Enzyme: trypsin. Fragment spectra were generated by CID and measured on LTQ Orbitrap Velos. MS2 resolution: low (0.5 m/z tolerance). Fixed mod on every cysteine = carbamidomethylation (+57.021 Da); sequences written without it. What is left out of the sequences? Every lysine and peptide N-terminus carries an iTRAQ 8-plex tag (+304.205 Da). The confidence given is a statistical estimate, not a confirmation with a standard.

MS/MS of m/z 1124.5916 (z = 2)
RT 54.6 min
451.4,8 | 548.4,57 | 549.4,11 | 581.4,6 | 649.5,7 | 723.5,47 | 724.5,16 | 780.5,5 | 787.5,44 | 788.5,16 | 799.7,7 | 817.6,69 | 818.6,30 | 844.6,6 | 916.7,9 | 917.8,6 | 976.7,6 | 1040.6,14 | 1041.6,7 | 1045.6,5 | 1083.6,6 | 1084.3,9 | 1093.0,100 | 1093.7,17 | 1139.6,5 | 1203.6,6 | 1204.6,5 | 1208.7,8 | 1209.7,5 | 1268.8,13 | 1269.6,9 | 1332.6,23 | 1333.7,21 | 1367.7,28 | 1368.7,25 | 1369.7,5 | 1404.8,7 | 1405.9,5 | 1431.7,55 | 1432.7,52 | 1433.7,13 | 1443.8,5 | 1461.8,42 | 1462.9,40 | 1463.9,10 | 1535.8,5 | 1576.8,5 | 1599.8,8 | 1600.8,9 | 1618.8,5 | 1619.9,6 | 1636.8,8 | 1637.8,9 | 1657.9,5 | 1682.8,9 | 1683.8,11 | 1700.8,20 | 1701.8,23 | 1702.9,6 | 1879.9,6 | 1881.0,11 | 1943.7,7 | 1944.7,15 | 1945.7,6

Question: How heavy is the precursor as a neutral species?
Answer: 2247.169 Da, calculated as (m/z − 1.00728) × 2.

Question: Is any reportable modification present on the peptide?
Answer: Yes. Modification entry: oxidation on M2.

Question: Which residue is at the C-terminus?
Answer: It is lysine (K).

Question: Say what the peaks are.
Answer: 451.4 (y1), 548.4 (y2), 549.4 (y2 13C), 649.5 (y3), 787.5 (b4), 788.5 (b4 13C), 799.7 (y5-H2O), 817.6 (y5), 818.6 (y5 13C), 844.6 (b5), 916.7 (y6), 917.8 (y6 13C), 1040.6 (b7), 1041.6 (b7 13C), 1045.6 (y7), 1203.6 (b8), 1204.6 (b8 13C), 1208.7 (y8), 1209.7 (y8 13C), 1332.6 (b9), 1333.7 (b9 13C), 1404.8 (y10), 1405.9 (y10 13C), 1431.7 (b10), 1432.7 (b10 13C), 1443.8 (y11-H2O), 1461.8 (y11), 1462.9 (y11 13C), 1576.8 (y12), 1599.8 (b12), 1600.8 (b12 13C), 1682.8 (b13-H2O), 1683.8 (b13-NH3), 1700.8 (b13), 1701.8 (b13 13C)

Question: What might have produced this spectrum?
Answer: GM[Oxidation]YDGPVYEVPATPK
Probability: 99%

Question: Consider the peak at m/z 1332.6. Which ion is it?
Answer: The peak at m/z 1332.6 is the ion b9, which here means the first 9 residues (GMYDGPVYE), charge 1+.